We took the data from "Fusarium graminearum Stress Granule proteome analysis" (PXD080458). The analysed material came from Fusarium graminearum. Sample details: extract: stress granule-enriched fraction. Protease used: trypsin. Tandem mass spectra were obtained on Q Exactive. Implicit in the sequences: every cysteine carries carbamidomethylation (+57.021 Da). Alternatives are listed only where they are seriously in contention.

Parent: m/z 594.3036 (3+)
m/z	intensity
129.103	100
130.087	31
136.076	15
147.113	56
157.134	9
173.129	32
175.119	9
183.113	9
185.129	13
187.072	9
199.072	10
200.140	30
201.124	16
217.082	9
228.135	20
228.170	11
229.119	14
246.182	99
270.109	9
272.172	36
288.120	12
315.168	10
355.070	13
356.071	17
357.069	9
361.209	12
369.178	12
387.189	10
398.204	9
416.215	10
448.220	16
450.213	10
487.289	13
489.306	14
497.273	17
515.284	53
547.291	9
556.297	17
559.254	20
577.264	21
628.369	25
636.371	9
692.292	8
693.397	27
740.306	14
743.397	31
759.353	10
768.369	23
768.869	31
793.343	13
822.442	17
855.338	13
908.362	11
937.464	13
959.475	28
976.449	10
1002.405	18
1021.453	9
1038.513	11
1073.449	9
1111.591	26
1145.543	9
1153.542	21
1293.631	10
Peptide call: KGETVIDTDEGFKDVK
Estimated confidence: 99%
Modified residues: none
Formula: C77H125N19O29
Monoisotopic mass: 1779.8891 Da
Precursor mass error: -0.0 ppm
Matched intensity: 67%
Protein: Acetyl-CoA acetyltransferase FG05087, mitochondrial (FG05087, I1RMA2)
Observed mass: 1779.889 Da
Order not shown by the fragments: K1-E3
Peaks accounted for:
  147.113 y1
  246.182 y2
  361.209 y3
  489.306 y4
  636.371 y5
  693.397 y6
  822.442 y7
  937.464 y8
  1038.513 y9
  1153.542 y10
  315.168 b3
  416.215 b4
  515.284 b5
  628.369 b6
  743.397 b7
  959.475 b9
  1145.543 b11
  768.369 b14++
  129.103 y1-H2O
  130.087 y1-NH3
  228.170 y2-H2O
  398.204 b4-H2O
  497.273 b5-H2O
  487.289 a5
  173.129 internal TV-CO
  183.113 internal TV-H2O
  187.072 internal GE
  199.072 internal DT-H2O
  201.124 internal TV
  217.082 internal DT
  229.119 internal ID
  270.109 internal GET-H2O
  288.120 internal GET
  387.189 internal GETV
  448.220 internal GFKD
  768.869 b14++ 13C